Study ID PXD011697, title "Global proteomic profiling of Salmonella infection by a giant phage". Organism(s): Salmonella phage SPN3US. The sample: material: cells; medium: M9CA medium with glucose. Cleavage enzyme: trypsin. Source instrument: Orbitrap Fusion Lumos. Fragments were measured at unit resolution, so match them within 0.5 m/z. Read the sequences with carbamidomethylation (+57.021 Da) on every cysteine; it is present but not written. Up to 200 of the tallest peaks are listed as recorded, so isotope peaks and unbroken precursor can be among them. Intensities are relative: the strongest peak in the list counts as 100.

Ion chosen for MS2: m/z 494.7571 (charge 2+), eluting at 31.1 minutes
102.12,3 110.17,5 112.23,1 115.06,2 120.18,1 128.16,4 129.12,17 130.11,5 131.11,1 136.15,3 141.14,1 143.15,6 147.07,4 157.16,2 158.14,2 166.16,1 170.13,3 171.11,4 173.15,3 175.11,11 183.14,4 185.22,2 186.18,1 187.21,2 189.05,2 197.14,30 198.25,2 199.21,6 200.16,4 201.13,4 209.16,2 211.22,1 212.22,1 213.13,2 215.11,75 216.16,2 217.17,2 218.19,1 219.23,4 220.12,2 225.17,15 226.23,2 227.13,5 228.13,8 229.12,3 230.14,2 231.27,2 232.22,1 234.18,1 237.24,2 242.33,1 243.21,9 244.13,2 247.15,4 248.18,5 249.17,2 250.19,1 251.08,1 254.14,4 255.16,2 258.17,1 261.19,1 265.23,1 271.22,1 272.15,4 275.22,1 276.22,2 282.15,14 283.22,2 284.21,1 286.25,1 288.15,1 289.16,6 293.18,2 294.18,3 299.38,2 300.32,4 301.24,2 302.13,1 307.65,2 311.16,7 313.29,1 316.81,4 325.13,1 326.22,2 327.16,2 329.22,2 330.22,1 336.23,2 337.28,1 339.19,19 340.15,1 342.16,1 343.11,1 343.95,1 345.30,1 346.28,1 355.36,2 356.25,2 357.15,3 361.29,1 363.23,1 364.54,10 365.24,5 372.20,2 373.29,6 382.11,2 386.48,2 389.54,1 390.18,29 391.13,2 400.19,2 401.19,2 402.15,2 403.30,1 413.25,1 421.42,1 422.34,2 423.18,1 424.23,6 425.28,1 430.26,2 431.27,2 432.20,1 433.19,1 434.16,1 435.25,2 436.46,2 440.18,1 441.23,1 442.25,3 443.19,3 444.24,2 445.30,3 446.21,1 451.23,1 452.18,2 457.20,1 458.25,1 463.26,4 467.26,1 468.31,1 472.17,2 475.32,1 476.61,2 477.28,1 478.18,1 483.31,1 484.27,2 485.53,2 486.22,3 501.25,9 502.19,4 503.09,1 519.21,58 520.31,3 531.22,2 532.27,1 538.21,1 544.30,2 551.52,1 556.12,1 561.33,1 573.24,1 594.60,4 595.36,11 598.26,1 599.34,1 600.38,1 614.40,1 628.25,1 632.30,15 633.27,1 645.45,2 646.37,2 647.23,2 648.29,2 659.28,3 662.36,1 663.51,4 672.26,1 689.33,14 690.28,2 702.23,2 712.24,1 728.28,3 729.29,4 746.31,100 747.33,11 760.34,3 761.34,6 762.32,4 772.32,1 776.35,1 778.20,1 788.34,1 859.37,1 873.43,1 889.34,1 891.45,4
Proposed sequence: EIGGLETNR - 99%
Calculated monoisotopic mass: 987.4985 Da
Intensity explained: 48%
Bond coverage: 7 of 8
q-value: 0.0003
Measured neutral mass: 987.500 Da
Ions assigned:
102.12  a1
175.11  y1
215.11  a2
225.17  b2-18
243.21  b2
282.15  b3-18
289.16  y2
339.19  b4-18
357.15  b4
390.18  y3
391.13  y3+i
442.25  a5
501.25  y4-18
519.21  y4
520.31  y4+i
632.30  y5
633.27  y5+i
689.33  y6
690.28  y6+i
729.29  y7-17
746.31  y7
747.33  y7+i